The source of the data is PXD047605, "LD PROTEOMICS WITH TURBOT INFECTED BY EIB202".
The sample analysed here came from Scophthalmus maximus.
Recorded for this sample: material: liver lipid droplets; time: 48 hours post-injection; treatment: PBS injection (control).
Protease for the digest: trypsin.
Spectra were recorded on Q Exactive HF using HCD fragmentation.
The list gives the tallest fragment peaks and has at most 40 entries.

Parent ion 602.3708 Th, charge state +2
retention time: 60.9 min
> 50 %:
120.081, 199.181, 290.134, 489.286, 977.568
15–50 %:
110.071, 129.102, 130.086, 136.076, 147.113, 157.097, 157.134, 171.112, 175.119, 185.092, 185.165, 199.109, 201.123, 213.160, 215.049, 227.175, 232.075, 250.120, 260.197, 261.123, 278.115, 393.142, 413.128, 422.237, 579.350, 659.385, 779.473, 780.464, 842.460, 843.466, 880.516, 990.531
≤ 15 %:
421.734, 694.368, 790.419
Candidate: ILPTTVFATLK 99%
Formula: C58H98N12O15; Precursor error: -0.3 ppm; Matched intensity: 50%; Backbone bonds with an ion: 6 of 10; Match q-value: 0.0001
Matched peaks:
- 147.11: y1
- 260.20: y2
- 579.35: y5
- 779.47: y7
- 880.52: y8
- 977.57: y9
- 489.29: y9(2+)
- 227.18: b2
- 129.10: y1-18
- 130.09: y1-17
- 199.18: a2
- 171.11: PT-28 internal
- 199.11: PT internal
- 201.12: TV internal
- 120.08: F immonium